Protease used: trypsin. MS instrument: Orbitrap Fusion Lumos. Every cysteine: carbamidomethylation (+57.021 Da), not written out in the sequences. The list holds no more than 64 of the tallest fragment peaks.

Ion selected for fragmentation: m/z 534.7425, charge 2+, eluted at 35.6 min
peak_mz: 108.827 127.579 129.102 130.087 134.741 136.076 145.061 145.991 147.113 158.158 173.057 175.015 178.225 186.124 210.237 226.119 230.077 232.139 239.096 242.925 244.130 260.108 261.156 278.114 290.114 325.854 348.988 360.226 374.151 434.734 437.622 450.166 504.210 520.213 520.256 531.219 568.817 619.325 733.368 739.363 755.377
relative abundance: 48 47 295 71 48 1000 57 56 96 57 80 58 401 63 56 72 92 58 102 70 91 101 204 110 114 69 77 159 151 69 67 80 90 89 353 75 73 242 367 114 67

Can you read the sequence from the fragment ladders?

Precursor (2+) at m/z 534.7425: neutral mass 1067.470 Da.

The y ions, taken from the C-terminus, build up from water plus a proton (19.018):
y1 147.113: +128.095 = K
y2 261.156: +114.043 = N
y3 360.226: +99.070 = V
y4 520.256: +160.030 = C(+57.02)
y5 619.325: +99.069 = V
y6 733.368: +114.043 = N
Delta mass, final y ion to intact peptide (MH+): 335.11 = an unread stretch

b series, read from the N-terminus, beginning at a proton (1.007):
b2 173.057: +172.050 = a gap that could be D + G
b4 450.166: +277.109 = a gap that could be N + Y

Between the cleavages of b 173.057 and y 733.368, by the precursor mass: 163.06 = Y

What the steps support is <gap 172.050>YNVCVNK; they leave the rest open.

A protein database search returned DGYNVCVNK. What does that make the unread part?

- DG: calculated 172.048, observed 172.050
The whole peptide comes to 1067.471 Da, against 1067.470 measured.

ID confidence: confident
Marked peaks: y1-H2O 129.102, y1-NH3 130.087, imm. Y 136.076, a2 145.061, y1 147.113, b2 173.057, y2-NH3 244.130, int(VC) 260.108, y2 261.156, int(YN) 278.114, y3 360.226, int(NVC) 374.151, b4 450.166, y4 520.256, b5-H2O 531.219, y5 619.325, y6 733.368